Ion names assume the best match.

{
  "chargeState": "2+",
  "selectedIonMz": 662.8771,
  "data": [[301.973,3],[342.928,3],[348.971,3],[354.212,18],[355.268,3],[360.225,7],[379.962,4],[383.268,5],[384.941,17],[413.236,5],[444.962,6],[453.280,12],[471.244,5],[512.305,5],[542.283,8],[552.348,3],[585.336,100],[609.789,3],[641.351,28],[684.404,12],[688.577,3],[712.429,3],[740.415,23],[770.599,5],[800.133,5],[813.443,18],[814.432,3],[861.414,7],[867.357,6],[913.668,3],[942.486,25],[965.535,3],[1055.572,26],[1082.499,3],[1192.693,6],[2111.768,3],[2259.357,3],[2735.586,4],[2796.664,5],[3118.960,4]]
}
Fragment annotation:
- y3 +KVN, 360.225
- y5 +PQ, 585.336
- y6 +V, 684.404
- y7 +E, 813.443
- y8 +E, 942.486
- y9 +L, 1055.572
- b4, 383.268
- b5 +E, 512.305
- b6 +E, 641.351
- b7 +V, 740.415
- b9 +PQ, 965.535
- b11 +KV, 1192.693
- a4, 355.268
- a7, 712.429
- internal PQK, 354.212
- internal AVLE, 413.236
- internal VPQK, 453.280
- internal VLEE, 471.244
Best match: VAVLEEVPQKVN (prob. 0.99)
Matched intensity: 74%; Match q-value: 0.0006; Protein's organism: Flavobacterium johnsoniae; Neutral mass: 1323.740 Da; Order not shown by the fragments: V1-V3, P8-Q9, K10-V11

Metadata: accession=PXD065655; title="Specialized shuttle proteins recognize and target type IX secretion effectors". The biological material was derived from Flavobacterium johnsoniae. The sample: strain: CJ1827 (streptomycin-resistant derivative of ATCC 17061); material: cell lysate; medium: Casitone Yeast Extract (CYE); extract: anti-GFP co-immunoprecipitation after DSSO cross-linking. The sample was digested using trypsin. Data acquired on Q Exactive Plus. Where isotope peaks gave a fragment's charge, it was converted to its singly charged m/z.